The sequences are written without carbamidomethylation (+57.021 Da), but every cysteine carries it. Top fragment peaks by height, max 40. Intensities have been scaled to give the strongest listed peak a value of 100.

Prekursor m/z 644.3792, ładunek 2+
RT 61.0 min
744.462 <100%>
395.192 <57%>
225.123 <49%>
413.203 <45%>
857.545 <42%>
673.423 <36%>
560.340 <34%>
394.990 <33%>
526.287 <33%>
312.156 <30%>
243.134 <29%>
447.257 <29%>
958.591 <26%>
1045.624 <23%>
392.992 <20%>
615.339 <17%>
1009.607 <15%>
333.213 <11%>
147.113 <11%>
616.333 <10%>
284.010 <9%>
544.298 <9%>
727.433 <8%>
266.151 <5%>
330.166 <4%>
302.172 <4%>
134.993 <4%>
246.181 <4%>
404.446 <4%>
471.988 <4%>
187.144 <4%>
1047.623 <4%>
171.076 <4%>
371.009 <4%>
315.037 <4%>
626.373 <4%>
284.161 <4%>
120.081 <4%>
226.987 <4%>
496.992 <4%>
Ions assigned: 147.113 is y1, 246.181 is y2, 333.213 is y3, 447.257 is y4, 560.340 is y5, 673.423 is y6, 744.462 is y7, 857.545 is y8, 958.591 is y9, 1045.624 is y10, 243.134 is b2, 330.166 is b3, 544.298 is b5, 615.339 is b6, 727.433 is y7-NH3, 225.123 is b2-H2O, 312.156 is b3-H2O, 413.203 is b4-H2O, 526.287 is b5-H2O, 302.172 is a3
Matches:
  (ac)-SLSTIAILNSVK, 0.99
Mass error: -0.6 ppm; Explained intensity: 73%; Species: Homo sapiens; Neutral mass: 1286.744 Da; Stretches of unproven order: S1-L2

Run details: The sample material stems from Homo sapiens. Precursors were fragmented using HCD.